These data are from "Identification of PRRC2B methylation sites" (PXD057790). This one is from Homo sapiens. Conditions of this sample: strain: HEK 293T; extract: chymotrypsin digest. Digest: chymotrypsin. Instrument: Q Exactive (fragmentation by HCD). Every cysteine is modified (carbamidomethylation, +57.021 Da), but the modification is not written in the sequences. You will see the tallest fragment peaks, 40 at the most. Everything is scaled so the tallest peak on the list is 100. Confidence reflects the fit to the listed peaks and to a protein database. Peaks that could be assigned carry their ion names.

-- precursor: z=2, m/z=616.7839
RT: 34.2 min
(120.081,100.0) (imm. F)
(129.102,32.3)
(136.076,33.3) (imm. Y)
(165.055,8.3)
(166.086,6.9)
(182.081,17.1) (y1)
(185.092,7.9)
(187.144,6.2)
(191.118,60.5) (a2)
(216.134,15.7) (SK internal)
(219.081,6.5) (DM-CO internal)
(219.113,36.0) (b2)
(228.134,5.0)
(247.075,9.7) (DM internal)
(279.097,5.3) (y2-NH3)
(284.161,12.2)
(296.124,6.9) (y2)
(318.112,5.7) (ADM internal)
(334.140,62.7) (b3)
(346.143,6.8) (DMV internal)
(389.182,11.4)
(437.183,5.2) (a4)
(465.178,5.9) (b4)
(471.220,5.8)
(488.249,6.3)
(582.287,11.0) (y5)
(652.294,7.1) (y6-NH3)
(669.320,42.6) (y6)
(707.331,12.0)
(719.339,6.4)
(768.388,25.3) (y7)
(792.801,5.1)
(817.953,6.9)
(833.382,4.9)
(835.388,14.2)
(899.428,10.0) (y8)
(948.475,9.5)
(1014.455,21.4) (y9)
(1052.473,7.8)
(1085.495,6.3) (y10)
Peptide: FADMVSKSANY (confidence 99%)
Error: -0.9 ppm
Share of listed intensity explained: 75%
Protein: Poly [ADP-ribose] polymerase 1 (PARP1, P09874)
Protein positions: 897-907
Taxon: Homo sapiens
Precursor neutral mass: 1231.553 Da
Residues whose order the peaks leave open: K7-A9